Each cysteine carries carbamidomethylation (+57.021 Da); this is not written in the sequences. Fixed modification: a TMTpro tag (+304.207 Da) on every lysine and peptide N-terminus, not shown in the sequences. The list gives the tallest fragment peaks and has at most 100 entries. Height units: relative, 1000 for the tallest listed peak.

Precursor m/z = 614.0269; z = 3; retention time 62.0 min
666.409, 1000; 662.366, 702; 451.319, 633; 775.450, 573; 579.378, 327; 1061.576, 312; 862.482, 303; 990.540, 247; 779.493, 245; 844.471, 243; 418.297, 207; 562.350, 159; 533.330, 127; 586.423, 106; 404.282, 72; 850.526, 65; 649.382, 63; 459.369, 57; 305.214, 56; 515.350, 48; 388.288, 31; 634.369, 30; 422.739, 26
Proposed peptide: VEELSQALSQK
Reliability: 0.99
Runners-up: none
Elemental formula: C68[13C]14H140N16[15N]4O26
Cleavages seen: 10 of 10
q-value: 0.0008
Protein match: Golgin subfamily B member 1 (GOLGB1, Q14789)
Protein's organism: Homo sapiens
Precursor neutral mass: 1839.059 Da
Residues the ladder does not order: none
Peak assignments:
451.319,y1
579.378,y2
666.409,y3
779.493,y4
850.526,y5
404.282,b1
533.330,b2
662.366,b3
775.450,b4
862.482,b5
990.540,b6
1061.576,b7
562.350,y2-NH3
649.382,y3-NH3
844.471,b5-H2O
634.369,a3
305.214,whole tag

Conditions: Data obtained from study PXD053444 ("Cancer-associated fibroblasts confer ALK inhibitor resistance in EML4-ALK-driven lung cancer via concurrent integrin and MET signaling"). The sample comes from Homo sapiens. The sample: run type: fraction series; extract: whole proteome (no phospho-enrichment); tmt channels: vehicle (DMSO) or ALK inhibitor (AL1), monoculture or coculture with fibroblasts, 4 replicates each; fraction: 18. Cleavage enzyme: trypsin. Instrument: Q Exactive.